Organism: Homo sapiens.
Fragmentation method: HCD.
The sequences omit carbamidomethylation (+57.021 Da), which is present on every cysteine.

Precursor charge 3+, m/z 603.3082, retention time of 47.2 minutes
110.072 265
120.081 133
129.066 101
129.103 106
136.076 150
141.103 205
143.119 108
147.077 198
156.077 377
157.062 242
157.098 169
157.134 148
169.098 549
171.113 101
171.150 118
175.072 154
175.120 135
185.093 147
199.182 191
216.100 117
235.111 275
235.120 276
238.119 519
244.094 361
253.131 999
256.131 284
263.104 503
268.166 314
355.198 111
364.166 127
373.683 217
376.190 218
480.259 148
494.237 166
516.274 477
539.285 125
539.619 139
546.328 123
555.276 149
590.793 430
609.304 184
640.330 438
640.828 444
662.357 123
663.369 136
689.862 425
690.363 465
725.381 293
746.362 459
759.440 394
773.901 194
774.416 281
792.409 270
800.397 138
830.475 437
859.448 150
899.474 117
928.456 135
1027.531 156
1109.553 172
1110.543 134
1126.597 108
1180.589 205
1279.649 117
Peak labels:
156.077 y(1)
253.131 y(2)
480.259 y(4)
609.304 y(5)
746.362 y(6)
373.683 y(6)^2
859.448 y(7)
1109.553 y(9)
555.276 y(9)^2
1180.589 y(10)
590.793 y(10)^2
1279.649 y(11)
640.330 y(11)^2
689.862 y(12)^2
725.381 y(13)^2
516.274 y(14)^3
175.072 b(2)
235.120 y(2)-18
364.166 y(3)-17
157.062 b(2)-18
244.094 b(3)-18
147.077 a(2)
141.103 int. PA-28
143.119 int. AV-28
157.098 int. SP-28
169.098 int. PA
171.113 int. AV
185.093 int. SP
238.119 int. SPA-18
256.131 int. SPA
268.166 int. PAV
355.198 int. SPAV
494.237 int. HEVQ
110.072 H immonium
136.076 Y immonium
640.828 y(11)^2 M+1
690.363 y(12)^2 M+1
Proposed sequence: SSSPAVVASYLHEVQPH
Confidence: high
Modified residues: none; Precursor mass error: +7.0 ppm; Share of listed intensity explained: 68%; Cleavages seen: 13 of 16; From protein: KN motif and ankyrin repeat domain-containing protein 4 (KANK4, Q5T7N3); Location: 792-808; Protein's organism: Homo sapiens; Measured neutral mass: 1806.903 Da; Order taken from the database: S9-Y10, V14-Q15